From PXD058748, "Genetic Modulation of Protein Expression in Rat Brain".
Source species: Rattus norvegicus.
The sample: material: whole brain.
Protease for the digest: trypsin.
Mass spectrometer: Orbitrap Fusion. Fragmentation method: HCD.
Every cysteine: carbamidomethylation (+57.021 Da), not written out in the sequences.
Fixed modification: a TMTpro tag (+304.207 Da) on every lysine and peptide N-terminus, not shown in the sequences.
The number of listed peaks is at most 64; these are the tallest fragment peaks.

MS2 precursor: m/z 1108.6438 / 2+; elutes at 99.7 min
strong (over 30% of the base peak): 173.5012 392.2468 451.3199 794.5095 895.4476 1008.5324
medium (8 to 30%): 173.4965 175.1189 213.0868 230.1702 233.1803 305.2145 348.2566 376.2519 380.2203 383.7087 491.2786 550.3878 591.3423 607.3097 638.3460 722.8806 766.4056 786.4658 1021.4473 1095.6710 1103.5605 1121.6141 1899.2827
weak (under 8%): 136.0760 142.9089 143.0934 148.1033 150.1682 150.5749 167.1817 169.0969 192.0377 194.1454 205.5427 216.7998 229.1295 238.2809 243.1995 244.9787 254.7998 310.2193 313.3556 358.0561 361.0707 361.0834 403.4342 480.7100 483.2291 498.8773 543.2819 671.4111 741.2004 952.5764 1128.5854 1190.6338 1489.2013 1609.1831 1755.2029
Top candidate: ADFQEIISTLPFVK
Posterior probability: 99%
Competing matches: n/a
Elemental formula: C92[13C]14H168N18[15N]4O28 | Calculated mass: 2215.2750 Da | Error: -0.9 ppm | Explained intensity: 41% | Bond coverage: 10 of 13 | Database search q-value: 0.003 | Protein: Protein TANC1 (Tanc1, Q6F6B3) | Protein's organism: Rattus norvegicus | Observed mass: 2215.273 Da | Order not shown by the fragments: S8-L10, P11-F12
Peak labels: {"305.2145": "intact tag", "348.2566": "a(1)", "376.2519": "b(1)", "451.3199": "y(1)", "491.2786": "b(2)", "550.3878": "y(2)", "638.3460": "b(3)", "766.4056": "b(4)", "794.5095": "y(4)", "895.4476": "b(5)", "1008.5324": "b(6)", "1095.6710": "y(7)", "1121.6141": "b(7)", "1190.6338": "b(8)-H2O"}